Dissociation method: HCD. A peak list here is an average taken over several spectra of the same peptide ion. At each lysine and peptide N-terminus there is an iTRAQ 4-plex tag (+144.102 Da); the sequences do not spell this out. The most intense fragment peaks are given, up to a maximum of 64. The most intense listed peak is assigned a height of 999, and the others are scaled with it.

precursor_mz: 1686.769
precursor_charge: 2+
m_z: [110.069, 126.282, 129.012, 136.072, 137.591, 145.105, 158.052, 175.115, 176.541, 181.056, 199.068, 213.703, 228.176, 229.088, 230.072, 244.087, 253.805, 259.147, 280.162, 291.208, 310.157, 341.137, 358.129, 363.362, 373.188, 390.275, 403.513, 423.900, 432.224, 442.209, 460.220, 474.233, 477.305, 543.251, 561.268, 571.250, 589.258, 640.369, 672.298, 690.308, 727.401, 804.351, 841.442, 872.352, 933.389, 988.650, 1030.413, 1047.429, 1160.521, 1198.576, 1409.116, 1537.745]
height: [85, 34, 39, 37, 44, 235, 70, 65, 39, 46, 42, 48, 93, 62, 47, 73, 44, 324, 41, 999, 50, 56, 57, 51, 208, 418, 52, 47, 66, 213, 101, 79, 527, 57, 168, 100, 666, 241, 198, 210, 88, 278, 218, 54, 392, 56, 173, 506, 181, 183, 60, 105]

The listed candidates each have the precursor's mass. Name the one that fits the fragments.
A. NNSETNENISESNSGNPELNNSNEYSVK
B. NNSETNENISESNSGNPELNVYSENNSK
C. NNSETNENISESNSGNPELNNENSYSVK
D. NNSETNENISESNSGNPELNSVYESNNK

Answer: C
b and y ions matched in the spectrum: 15 for A, 12 for B, 17 for C and 12 for D.

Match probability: 99%
Peak annotations: 291.208 (y1), 589.258 (b4), 477.305 (y3), 1047.429 (b8), 390.275 (y2), 933.389 (b7), 259.147 (b1), 804.351 (b6), 640.369 (y4), 145.105 (intact tag), 841.442 (y6), 442.209 (b3-H2O), 690.308 (b5), 373.188 (b2), 672.298 (b5-H2O), 1198.576 (y9), 1160.521 (b9), 1030.413 (b8-NH3), 561.268 (a4), 1537.745 (y12), 460.220 (b3), 571.250 (b4-H2O), 727.401 (y5), 244.087 (internal NE), 432.224 (a3), 229.088 (internal NN), 358.129 (internal NEN), 341.137 (internal NPE), 136.072 (imm(Y))